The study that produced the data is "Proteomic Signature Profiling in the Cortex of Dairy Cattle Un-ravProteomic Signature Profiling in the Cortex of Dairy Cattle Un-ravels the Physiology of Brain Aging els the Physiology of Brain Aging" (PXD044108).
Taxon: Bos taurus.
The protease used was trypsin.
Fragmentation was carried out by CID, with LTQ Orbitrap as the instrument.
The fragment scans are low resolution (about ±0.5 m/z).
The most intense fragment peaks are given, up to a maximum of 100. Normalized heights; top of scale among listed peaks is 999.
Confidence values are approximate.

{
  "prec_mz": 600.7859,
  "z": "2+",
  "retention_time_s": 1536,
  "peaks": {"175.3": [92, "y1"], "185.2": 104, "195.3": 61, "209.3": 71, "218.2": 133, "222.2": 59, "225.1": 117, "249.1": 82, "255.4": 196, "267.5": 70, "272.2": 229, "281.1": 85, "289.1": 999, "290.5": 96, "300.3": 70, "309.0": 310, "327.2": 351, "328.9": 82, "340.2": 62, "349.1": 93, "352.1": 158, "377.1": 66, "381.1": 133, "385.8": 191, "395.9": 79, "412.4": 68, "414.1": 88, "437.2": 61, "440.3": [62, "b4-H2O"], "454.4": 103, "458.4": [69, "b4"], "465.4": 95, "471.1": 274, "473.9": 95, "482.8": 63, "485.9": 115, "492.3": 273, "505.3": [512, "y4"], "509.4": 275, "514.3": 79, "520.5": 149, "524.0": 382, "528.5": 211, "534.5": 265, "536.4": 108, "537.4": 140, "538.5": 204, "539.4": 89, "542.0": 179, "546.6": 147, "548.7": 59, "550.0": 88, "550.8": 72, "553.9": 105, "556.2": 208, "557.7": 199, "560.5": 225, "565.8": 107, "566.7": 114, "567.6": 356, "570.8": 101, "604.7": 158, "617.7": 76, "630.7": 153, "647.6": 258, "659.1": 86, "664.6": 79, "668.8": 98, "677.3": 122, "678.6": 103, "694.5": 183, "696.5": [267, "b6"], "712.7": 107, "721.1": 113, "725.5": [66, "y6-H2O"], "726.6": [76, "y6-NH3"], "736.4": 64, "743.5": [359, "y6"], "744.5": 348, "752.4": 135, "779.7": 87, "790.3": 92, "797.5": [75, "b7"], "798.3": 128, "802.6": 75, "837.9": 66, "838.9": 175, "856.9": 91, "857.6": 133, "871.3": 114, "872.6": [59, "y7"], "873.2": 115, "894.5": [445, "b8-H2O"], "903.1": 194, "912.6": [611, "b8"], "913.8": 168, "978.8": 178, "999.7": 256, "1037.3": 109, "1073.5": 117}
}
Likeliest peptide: SLQEHTTDNR, near certain
Molecular formula: C47H77N17O20
Error: +3.5 ppm
Bond coverage: 6 of 9
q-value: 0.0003
Species: Bos taurus
Observed mass: 1199.557 Da
Residues whose order the peaks leave open: S1-Q3, H5-T6